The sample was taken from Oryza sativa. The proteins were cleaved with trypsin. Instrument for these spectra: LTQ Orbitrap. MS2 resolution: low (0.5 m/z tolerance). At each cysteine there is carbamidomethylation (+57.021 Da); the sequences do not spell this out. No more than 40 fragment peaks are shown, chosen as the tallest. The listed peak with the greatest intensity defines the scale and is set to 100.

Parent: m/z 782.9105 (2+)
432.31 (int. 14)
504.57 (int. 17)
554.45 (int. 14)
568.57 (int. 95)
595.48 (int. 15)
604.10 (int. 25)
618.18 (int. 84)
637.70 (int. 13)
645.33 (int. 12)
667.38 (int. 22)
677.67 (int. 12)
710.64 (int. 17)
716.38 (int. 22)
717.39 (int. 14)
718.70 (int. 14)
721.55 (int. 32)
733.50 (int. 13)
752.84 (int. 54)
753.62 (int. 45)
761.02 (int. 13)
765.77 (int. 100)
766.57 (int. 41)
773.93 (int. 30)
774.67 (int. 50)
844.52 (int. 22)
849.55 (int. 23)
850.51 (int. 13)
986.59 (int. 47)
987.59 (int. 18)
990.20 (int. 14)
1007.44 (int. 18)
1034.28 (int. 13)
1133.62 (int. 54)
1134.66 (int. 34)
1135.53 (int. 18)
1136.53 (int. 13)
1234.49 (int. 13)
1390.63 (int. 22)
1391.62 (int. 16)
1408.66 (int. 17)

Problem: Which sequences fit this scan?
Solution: GAFRFHQYQVVGR
Match confidence: 99%

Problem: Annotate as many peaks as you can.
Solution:
721.55 → y6
849.55 → y7
986.59 → y8
1133.62 → y9
645.33 → y10++
432.31 → b4
716.38 → b6
844.52 → b7
1007.44 → b8
504.57 → b8++
568.57 → b9++
1234.49 → b10
618.18 → b10++
667.38 → b11++
1390.63 → b12
773.93 → prec-H2O++
850.51 → y7 13C
987.59 → y8 13C
1134.66 → y9 13C
1391.62 → b12 13C

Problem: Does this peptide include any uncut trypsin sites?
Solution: 1, C-terminal to R4.

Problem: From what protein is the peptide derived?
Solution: Large ribosomal subunit protein eL20 (RPL18A, Q943F3), residues 2 to 14.

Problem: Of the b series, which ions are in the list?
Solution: b4, b6, b7, b8, b9, b10, b11 and b12.

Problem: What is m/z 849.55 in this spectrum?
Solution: m/z 849.55 corresponds to y7, i.e. the last 7 residues (QYQVVGR), charge 1+.